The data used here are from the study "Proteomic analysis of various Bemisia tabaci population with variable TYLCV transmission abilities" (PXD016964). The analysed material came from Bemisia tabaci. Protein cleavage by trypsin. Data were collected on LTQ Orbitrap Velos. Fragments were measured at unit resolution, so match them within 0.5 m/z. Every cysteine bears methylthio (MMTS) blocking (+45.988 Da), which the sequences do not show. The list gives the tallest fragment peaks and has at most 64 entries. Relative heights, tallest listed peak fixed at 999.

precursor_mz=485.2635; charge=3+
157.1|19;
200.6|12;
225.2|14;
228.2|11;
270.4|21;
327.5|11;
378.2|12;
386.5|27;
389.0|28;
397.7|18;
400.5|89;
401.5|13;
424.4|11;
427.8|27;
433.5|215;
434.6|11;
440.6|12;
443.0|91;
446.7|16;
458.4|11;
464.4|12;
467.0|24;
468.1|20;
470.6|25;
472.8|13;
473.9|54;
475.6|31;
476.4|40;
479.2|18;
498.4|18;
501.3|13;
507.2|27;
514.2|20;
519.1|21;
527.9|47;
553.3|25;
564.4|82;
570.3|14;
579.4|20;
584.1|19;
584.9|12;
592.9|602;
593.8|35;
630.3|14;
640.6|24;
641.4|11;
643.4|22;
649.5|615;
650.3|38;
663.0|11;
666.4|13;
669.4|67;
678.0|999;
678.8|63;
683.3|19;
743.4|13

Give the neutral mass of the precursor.
The neutral mass is 1452.769 Da, from (m/z − 1.00728) × 3.

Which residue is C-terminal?
It is arginine (R).

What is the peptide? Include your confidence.
1) VGLGNELKENPQR (confidence 0.99)

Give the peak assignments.
678.0  y12^2
649.5  y11^2
592.9  y10^2
433.5  y11^3
443.0  y7^2
400.5  y3
564.4  y9^2
527.9  b10^2
507.2  y8^2
386.5  y6^2
643.4  y5
270.4  b3
401.5  y3 M+1

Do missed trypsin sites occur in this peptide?
Yes, 1: after K8.